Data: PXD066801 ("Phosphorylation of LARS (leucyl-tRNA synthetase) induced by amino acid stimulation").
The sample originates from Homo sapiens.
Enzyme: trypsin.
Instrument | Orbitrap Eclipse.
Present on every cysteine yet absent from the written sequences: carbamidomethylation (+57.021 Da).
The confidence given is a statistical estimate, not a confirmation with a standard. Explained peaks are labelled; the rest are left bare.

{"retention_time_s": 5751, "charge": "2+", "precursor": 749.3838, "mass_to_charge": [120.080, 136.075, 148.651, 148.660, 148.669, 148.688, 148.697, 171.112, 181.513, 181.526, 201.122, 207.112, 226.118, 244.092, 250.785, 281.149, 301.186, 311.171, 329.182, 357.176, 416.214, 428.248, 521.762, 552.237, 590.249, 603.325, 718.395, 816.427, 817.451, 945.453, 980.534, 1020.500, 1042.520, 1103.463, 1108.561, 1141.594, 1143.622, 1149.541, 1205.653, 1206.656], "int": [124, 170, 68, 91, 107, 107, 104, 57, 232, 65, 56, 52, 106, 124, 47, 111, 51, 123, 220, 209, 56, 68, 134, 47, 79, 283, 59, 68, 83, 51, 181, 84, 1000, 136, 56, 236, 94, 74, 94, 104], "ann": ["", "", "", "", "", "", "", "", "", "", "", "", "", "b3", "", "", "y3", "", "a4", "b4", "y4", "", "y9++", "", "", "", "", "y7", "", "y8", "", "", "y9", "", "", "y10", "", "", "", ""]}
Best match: ADGIVPETWIDGPK (confident)
Chemical formula: C68H104N16O22 | Calculated mass: 1496.7511 Da | Precursor mass error: +1.3 ppm | Share of listed intensity explained: 41% | Backbone bonds with an ion: 7 of 13 | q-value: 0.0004 | Taxon: Homo sapiens | Order not shown by the fragments: A1-G3, T8-I10, G12-K14